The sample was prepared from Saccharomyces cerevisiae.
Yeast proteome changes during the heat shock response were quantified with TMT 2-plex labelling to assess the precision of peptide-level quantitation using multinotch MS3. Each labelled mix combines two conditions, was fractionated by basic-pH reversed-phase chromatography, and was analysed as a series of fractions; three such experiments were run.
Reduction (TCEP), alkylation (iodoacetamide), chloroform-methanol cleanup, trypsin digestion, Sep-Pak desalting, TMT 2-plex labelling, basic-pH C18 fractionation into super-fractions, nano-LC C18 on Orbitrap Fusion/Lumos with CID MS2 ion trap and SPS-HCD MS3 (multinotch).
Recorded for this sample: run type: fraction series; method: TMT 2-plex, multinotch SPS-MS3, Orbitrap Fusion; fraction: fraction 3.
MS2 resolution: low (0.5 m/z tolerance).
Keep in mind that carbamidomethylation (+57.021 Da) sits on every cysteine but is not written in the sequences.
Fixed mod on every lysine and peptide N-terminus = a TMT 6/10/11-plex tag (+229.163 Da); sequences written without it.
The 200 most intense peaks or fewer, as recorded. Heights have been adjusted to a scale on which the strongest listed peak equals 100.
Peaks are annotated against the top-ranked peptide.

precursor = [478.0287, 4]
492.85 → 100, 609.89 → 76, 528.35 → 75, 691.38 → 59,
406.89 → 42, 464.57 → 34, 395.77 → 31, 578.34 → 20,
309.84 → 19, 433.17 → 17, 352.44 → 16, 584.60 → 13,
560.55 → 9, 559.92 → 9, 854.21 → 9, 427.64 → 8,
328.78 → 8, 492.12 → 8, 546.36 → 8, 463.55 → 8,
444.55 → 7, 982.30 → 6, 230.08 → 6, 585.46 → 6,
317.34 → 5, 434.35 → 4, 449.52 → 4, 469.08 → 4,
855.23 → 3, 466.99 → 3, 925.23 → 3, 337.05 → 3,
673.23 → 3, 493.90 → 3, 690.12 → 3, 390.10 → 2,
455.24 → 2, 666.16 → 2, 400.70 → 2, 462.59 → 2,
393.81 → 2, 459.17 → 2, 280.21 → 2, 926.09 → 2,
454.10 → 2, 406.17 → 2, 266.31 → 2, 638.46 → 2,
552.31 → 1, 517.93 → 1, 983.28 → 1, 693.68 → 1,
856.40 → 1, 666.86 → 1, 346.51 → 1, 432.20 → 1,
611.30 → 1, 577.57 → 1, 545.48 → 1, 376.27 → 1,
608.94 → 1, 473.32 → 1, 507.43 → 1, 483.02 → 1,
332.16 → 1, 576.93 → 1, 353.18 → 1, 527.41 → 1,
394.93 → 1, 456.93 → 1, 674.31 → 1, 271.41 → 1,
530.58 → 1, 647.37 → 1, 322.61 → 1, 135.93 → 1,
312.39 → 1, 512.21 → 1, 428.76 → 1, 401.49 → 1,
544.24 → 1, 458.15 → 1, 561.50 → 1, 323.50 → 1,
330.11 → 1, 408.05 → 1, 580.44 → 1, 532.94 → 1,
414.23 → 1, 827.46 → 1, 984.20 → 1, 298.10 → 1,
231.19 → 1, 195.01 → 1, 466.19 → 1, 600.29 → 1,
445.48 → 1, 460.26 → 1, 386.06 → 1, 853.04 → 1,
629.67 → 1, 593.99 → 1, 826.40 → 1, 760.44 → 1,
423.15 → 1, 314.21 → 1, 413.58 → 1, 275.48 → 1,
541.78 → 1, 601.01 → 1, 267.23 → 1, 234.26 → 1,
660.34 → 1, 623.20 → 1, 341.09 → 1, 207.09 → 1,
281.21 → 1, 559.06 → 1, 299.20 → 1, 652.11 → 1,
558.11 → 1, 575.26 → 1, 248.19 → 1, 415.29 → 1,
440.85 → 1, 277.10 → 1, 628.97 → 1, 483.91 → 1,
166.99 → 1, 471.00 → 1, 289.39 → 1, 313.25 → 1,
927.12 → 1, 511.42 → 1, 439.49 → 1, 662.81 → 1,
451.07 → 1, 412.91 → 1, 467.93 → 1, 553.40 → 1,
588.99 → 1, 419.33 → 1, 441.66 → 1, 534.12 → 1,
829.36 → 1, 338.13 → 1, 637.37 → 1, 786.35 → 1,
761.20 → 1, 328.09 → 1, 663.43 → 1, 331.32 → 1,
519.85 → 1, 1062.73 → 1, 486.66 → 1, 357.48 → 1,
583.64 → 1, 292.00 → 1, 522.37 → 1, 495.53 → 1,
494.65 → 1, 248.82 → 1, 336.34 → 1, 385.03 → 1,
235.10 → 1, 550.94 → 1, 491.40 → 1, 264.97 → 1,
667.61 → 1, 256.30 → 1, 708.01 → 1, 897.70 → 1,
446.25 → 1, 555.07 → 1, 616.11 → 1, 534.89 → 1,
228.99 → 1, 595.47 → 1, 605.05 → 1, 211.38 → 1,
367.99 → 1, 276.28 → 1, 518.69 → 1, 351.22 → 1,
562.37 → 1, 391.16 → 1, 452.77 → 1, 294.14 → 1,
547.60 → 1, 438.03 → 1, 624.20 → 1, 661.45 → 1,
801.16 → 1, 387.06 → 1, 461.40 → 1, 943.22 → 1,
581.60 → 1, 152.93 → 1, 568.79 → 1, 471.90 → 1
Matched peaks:
- 328.78: y(5)^3+
- 352.44: y(6)^3+
- 390.10: b(1)
- 391.16: b(1) isotope
- 395.77: y(3)^2+
- 406.89: y(7)^3+
- 427.64: b(5)^2+
- 433.17: y(2)
- 434.35: y(2) isotope
- 444.55: y(8)^3+
- 464.57: y(4)^2+
- 492.85: y(5)^2+
- 528.35: y(6)^2+
- 560.55: b(8)^2+
- 578.34: b(3)
- 609.89: y(7)^2+
- 666.16: y(8)^2+
- 673.23: b(4)-18
- 674.31: b(4)-18 isotope
- 691.38: b(4)
- 854.21: b(5)
- 855.23: b(5) isotope
- 925.23: b(6)
- 926.09: b(6) isotope
- 982.30: b(7)
- 983.28: b(7) isotope
Peptide call: CSTIYAGHKGK
Probability correct: 0.99
PTMs: only the fixed ones; Mass error: -0.2 ppm; Source protein: Ribosome biogenesis protein ERB1 (ERB1, Q04660); Location: 429-439; Species: Saccharomyces cerevisiae; Precursor neutral mass: 1908.086 Da; Residues whose order the peaks leave open: S2-T3, G10-K11